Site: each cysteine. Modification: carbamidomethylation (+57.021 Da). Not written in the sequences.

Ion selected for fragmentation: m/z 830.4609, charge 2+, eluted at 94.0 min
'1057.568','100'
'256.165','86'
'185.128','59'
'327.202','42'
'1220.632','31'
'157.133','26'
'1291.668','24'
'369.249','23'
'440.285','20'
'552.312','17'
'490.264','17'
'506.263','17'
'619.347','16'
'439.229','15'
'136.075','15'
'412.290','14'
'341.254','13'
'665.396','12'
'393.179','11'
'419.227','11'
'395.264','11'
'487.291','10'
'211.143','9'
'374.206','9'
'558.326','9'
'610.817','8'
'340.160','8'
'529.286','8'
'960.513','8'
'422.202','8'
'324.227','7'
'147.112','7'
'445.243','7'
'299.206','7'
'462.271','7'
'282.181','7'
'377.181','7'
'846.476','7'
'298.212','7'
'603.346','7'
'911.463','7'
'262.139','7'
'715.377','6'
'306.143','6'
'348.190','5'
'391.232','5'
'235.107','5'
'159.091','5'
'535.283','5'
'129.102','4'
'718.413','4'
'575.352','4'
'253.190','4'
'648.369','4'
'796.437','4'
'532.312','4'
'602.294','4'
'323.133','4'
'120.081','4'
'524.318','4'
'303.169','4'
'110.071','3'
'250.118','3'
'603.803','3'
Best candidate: ALALAYPNGAVIIMDK
Confidence: secure, 99%
Error: +0.4 ppm
Cleavages seen: 13 of 15
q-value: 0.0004
Fragment ions:
| m/z | ion |
|---|---|
| 129.102 | y1-18 |
| 136.075 | imm(Y) |
| 147.112 | y1 |
| 157.133 | a2 |
| 185.128 | b2 |
| 235.107 | int AY |
| 256.165 | b3 |
| 262.139 | y2 |
| 298.212 | int LAL |
| 340.160 | int PNGA |
| 341.254 | a4 |
| 348.190 | int LAY |
| 369.249 | b4 |
| 393.179 | y3 |
| 412.290 | a5 |
| 419.227 | int ALAY |
| 439.229 | int PNGAV |
| 440.285 | b5 |
| 445.243 | int LAYP |
| 506.263 | y4 |
| 529.286 | y10^2 |
| 552.312 | int PNGAVI |
| 575.352 | a6 |
| 603.346 | b6 |
| 610.817 | y11^2 |
| 619.347 | y5 |
| 718.413 | y6 |
| 796.437 | b8-18 |
| 846.476 | y8 |
| 960.513 | y9 |
| 1057.568 | y10 |
| 1220.632 | y11 |
| 1291.668 | y12 |

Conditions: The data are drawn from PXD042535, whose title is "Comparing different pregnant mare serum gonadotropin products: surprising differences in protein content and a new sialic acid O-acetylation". In terms of species, the sample is from Equus caballus. Sample details: material: pregnant mare serum gonadotropin product; product: company D. The protein sample was treated with trypsin for digestion. Acquisition instrument: Q Exactive.